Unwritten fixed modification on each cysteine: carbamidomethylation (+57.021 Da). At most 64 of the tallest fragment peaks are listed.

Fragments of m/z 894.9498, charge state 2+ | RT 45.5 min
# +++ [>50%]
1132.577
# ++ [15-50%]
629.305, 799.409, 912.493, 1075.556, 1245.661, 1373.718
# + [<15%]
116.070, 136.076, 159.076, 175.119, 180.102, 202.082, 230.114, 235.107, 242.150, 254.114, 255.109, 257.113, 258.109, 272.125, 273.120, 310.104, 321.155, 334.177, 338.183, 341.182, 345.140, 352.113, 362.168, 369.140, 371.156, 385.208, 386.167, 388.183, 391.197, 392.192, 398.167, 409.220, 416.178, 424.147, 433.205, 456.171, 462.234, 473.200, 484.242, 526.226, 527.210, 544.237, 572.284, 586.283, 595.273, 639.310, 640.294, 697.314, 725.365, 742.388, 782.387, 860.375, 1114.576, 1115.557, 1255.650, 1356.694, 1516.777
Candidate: ASNE(me)QLGYLGLGYAYR
Assignment confidence: fairly confident
Modified residues: methylation on E4
Calculated monoisotopic mass: 1787.8842 Da
Precursor error: +0.4 ppm
Matched intensity: 93%
Annotated peaks:
- y(10), 1132.577
- y(11), 1245.661
- y(7), 799.409
- y(8), 912.493
- y(12), 1373.718
- y(9), 1075.556
- y(5), 629.305
- b(3), 273.120
- b(4), 416.178
- y(1), 175.119
- a(4), 388.183
- y(3), 409.220
- y(6), 742.388
- y(12)-17, 1356.694
- int. NE(me), 258.109
- y(13), 1516.777
- int. E(me)Q, 272.125
- b(5)-17, 527.210
- int. NE(me)Q, 386.167
- int. NE(me)-28, 230.114
- y(2), 338.183
- int. SNE(me), 345.140
- b(3)-18, 255.109
- Y immonium, 136.076
- b(5), 544.237
- y(4), 572.284
- b(6)-17, 640.294
- int. SN, 202.082
- y(7)-17, 782.387
- b(2), 159.076
- b(6)-18, 639.310
- y(2)-17, 321.155
- b(5)-18, 526.226
- int. QL, 242.150
- b(7)-17, 697.314
- int. E(me)Q-18, 254.114
- int. SNE(me)Q, 473.200
- int. QLGY, 462.234
- y(3)-17, 392.192
- b(8)-17, 860.375
- int. LGY, 334.177
- b(4)-18, 398.167
- y(6)-17, 725.365
- int. YA, 235.107
- y(10)-17, 1115.557
- int. GYLG, 391.197
- int. E(me)QL, 385.208

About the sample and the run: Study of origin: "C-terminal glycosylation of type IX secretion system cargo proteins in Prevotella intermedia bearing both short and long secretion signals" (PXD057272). In terms of species, the sample is from Prevotella intermedia ATCC 25611 = DSM 20706. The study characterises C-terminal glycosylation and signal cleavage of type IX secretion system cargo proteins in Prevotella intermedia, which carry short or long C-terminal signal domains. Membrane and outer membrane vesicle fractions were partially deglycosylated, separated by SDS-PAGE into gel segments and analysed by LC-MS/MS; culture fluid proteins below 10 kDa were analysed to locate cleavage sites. Sample conditions: strain: ATCC 25611; medium: brain-heart infusion and tryptic soy broth with hemin, vitamin K and cysteine; time: 24 h growth. Digestion of the proteins employed trypsin. Mass spectrometer: Orbitrap Fusion Lumos.